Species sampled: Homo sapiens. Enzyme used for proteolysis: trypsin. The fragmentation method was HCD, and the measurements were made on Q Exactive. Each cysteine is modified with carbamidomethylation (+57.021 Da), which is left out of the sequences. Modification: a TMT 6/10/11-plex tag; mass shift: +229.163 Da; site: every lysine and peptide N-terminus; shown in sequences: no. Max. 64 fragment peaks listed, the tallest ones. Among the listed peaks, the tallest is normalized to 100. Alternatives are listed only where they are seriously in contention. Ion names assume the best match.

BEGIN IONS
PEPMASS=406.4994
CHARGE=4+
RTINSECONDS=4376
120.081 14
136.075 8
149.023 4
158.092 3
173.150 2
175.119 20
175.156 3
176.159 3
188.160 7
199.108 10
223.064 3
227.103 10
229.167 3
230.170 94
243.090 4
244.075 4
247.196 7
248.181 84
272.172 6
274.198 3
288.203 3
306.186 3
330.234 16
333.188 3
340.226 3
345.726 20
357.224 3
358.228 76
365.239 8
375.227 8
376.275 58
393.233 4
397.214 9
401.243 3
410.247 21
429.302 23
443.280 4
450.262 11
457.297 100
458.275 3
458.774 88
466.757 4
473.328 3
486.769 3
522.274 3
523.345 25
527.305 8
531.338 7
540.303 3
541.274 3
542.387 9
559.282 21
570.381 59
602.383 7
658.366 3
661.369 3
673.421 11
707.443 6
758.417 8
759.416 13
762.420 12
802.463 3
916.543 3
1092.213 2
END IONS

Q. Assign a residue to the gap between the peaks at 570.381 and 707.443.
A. The interval measures 137.062 and matches histidine (H), residue mass 137.059.

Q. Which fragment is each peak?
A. 376.275: y1; 345.726: y4^2+; 410.247: y5^2+; 916.543: y6; 458.774: y6^2+; 306.186: y6^3+; 527.305: y7^2+; 358.228: b1; 457.297: b2; 570.381: b3; 707.443: b4; 602.383: y3-17; 673.421: y4-17; 802.463: y5-17; 401.243: y5-18^2+; 450.262: y6-17^2+; 330.234: a1; 429.302: a2; 542.387: a3; 199.108: int PE-28; 227.103: int PE; 541.274: int PEASR; 230.170: tag ion

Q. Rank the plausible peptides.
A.
#1 QVLHPEASRK - 99%

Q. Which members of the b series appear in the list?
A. b1, b2, b3 and b4.

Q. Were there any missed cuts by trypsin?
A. 1 missed, following R9.

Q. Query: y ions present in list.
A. y1, y4, y5, y6 and y7.